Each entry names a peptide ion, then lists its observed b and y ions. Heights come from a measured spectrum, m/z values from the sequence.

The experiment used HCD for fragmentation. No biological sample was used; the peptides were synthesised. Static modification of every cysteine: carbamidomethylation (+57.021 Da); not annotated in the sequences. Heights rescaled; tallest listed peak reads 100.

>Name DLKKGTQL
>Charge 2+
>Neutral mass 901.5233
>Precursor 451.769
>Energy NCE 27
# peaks
132.102   15 [y1]
229.118   26 [b2]
260.160   6 [y2]
322.192   1 [b6++]
337.713   17 [y6++]
386.222   12 [b7++]
394.255   100 [y7++]
418.230   2 [y4]
485.308   4 [b4]
542.330   4 [b5]
546.325   30 [y5]
643.377   7 [b6]
674.420   71 [y6]
771.436   10 [b7]
787.504   1 [y7]

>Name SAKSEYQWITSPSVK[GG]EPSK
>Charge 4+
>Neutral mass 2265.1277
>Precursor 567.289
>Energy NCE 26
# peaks
147.113   10 [y1]
159.076   10 [b2]
331.198   15 [y3]
333.658   7 [b6++]
351.693   6 [y5++]
397.688   22 [b7++]
401.227   7 [y6++]
460.240   12 [y4]
490.727   11 [b8++]
491.596   2 [y12+++]
493.269   100 [y8++]
503.246   24 [b5]
536.785   35 [y9++]
547.269   6 [b9++]
587.309   40 [y10++]
643.851   45 [y11++]
666.309   41 [b6]
702.378   25 [y5]
736.891   47 [y12++]
794.368   62 [b7]
801.446   15 [y6]
888.479   10 [y7]
980.447   20 [b8]
985.531   47 [y8]
1072.563   13 [y9]
1173.611   26 [y10]

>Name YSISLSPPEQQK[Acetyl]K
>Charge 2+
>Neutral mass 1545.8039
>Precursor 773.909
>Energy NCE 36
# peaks
147.113   3 [y1]
251.103   17 [b2]
317.218   9 [y2]
364.187   3 [b3]
400.219   3 [y6++]
445.277   5 [y3]
448.745   11 [y7++]
451.219   5 [b4]
573.336   6 [y4]
702.378   4 [y5]
799.431   27 [y6]
896.484   100 [y7]
983.516   27 [y8]
1096.600   4 [y9]
1183.632   7 [y10]

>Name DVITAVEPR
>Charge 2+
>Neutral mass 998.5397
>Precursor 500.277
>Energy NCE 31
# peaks
175.119   9 [y1]
215.103   51 [b2]
272.172   34 [y2]
328.187   10 [b3]
336.687   2 [y6++]
393.229   5 [y7++]
401.214   10 [y3]
429.234   6 [b4]
571.320   49 [y5]
599.340   2 [b6]
672.367   100 [y6]
785.452   38 [y7]

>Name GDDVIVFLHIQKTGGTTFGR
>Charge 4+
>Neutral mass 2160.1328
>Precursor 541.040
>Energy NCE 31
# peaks
173.056   47 [b2]
175.119   8 [y1]
232.140   5 [y2]
288.083   89 [b3]
379.209   9 [y3]
387.151   20 [b4]
398.701   1 [y8++]
434.902   24 [y12+++]
462.749   10 [y9++]
472.597   10 [y13+++]
480.257   10 [y4]
500.235   2 [b5]
521.619   39 [y14+++]
526.778   7 [y10++]
554.642   59 [y15+++]
555.303   29 [b10++]
581.304   8 [y5]
583.320   23 [y11++]
592.337   41 [y16+++]
625.360   5 [y17+++]
638.326   11 [y6]
651.849   70 [y12++]
695.347   42 [y7]
708.391   36 [y13++]
781.926   100 [y14++]
796.395   37 [y8]
831.460   68 [y15++]
888.002   21 [y16++]
924.490   16 [y9]
1052.548   21 [y10]
1165.632   12 [y11]
1302.691   2 [y12]